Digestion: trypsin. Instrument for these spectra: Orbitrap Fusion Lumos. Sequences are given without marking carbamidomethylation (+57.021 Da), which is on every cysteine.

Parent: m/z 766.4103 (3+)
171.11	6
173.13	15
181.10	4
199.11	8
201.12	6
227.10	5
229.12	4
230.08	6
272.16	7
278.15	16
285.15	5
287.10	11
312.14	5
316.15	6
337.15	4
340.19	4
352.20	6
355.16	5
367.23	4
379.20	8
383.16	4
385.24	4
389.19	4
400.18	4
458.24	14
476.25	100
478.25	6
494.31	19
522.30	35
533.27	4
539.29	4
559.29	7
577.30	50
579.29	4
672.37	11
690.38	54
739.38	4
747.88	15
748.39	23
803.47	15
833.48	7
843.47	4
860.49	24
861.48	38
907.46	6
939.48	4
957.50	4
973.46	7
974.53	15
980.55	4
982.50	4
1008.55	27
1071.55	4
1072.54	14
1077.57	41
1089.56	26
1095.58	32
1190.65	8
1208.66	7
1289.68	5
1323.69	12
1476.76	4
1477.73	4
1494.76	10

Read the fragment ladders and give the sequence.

Since the precursor at m/z 766.4103 has charge 3+, its neutral mass is 2296.209 Da.

Beginning at water plus a proton (19.018), read the y ions from the C-terminus:
y2 278.15: +259.13 = a gap that could be K + M
y3 379.20: +101.05 = T
y4 476.25: +97.05 = P
y5 577.30: +101.05 = T
y6 690.38: +113.08 = L/I
y7 803.47: +113.09 = L/I
y8 860.49: +57.02 = G
y9 974.53: +114.04 = N
y10 1089.56: +115.03 = D
y12 1289.68: +200.12 = a gap that could be L/I + S, or T + V
Gap between the last y ion and the whole peptide (MH+): 1007.54 = residues left unassigned

b series, reading in from the N-terminus, initial value a proton (1.007):
b2 171.11: +170.10 = a gap that could be A + V, or G + L/I
b3 272.16: +101.05 = T
b4 385.24: +113.08 = L/I
b5 522.30: +137.06 = H
b7 748.39: +226.09 = a gap that could be E + P
b8 861.48: +113.09 = L/I
b9 1008.55: +147.07 = F
b10 1095.58: +87.03 = S
b11 1208.66: +113.08 = L/I
b12 1323.69: +115.03 = D
b14 1494.76: +171.07 = a gap that could be G + N

Result: [gap 170.10]TLH[gap 226.09]LFSLDNGLLTPT[gap 259.13], incomplete where a mass is shown. Leu and Ile weigh the same, so both are written L.

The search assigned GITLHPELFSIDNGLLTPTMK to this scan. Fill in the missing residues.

170.10 = GI (calculated 170.106)
226.09 = PE (calculated 226.095)
259.13 = MK (calculated 259.135)
Whole peptide: calculated 2296.214 Da, measured 2296.209.

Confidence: confident, 99%
Marked peaks: 171.11 b2; 173.13 internal-SI-CO; 181.10 y3-H2O 2+; 199.11 internal-TP; 201.12 internal-SI; 227.10 internal-PE; 229.12 internal-ID; 230.08 internal-DN; 272.16 b3; 278.15 y2; 285.15 internal-NGL; 287.10 internal-DNG; 316.15 internal-SID; 340.19 internal-PEL; 352.20 internal-TLH; 367.23 b4-H2O; 379.20 y3; 385.24 b4; 400.18 internal-IDNG; 458.24 y4-H2O; 476.25 y4; 494.31 a5; 522.30 b5; 539.29 b10-H2O 2+; 559.29 y5-H2O; 577.30 y5; 672.37 y6-H2O; 690.38 y6; 747.88 b14 2+; 748.39 b7; 803.47 y7; 833.48 a8; 843.47 b8-H2O; 860.49 y8; 861.48 b8; 957.50 y9-NH3; 974.53 y9; 980.55 a9; 1008.55 b9; 1071.55 y10-H2O; 1072.54 y10-NH3; 1077.57 b10-H2O; 1089.56 y10; 1095.58 b10; 1190.65 b11-H2O; 1208.66 b11; 1289.68 y12; 1323.69 b12; 1477.73 b14-NH3; 1494.76 b14